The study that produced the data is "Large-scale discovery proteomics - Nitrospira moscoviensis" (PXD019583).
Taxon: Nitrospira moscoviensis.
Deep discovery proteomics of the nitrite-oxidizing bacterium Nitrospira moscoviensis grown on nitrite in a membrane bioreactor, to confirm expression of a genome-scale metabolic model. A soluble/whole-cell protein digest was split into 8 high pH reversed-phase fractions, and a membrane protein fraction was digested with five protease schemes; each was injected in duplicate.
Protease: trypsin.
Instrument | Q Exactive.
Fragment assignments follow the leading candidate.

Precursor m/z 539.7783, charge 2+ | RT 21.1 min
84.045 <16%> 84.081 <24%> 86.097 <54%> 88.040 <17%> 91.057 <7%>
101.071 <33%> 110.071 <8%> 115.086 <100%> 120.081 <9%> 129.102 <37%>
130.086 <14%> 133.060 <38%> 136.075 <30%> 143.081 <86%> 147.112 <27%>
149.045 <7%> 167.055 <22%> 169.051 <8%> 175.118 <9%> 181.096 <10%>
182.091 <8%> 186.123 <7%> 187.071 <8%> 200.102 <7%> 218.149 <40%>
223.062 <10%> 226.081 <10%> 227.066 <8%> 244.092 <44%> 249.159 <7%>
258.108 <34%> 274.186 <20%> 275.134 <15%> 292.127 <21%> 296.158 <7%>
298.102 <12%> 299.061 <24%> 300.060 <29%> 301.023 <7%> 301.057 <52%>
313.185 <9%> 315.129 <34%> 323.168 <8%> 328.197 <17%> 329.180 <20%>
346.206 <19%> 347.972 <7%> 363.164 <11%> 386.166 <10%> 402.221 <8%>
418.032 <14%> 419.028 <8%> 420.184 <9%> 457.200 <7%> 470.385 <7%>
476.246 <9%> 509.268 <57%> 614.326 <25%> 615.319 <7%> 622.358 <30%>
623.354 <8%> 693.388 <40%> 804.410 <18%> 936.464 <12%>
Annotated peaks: 84.045 immonium Q-NH3 | 84.081 immonium K-NH3 | 86.097 immonium L/I | 88.040 immonium D | 101.071 immonium Q | 115.086 a2+ | 129.102 y1-H2O+ | 130.086 y1-NH3+ | 136.075 immonium Y | 143.081 b2+ | 147.112 y1+ | 187.071 int. AD | 200.102 int. QA | 218.149 y2+ | 244.092 int. DQ | 258.108 b3+ | 292.127 int. YQ | 313.185 int. QAL | 315.129 int. ADQ | 328.197 y3-H2O+ | 329.180 y3-NH3+ | 346.206 y3+ | 363.164 int. YQA | 386.166 b4+ | 457.200 b5+ | 476.246 int. QALY | 509.268 y4+ | 622.358 y5+ | 693.388 y6+ | 804.410 y7-NH3+ | 936.464 y8+
Rank 1: AADQALYQAK, firm
Matched intensity: 67%
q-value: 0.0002
Species: Nitrospira moscoviensis
Order not fixed by the main ion series: none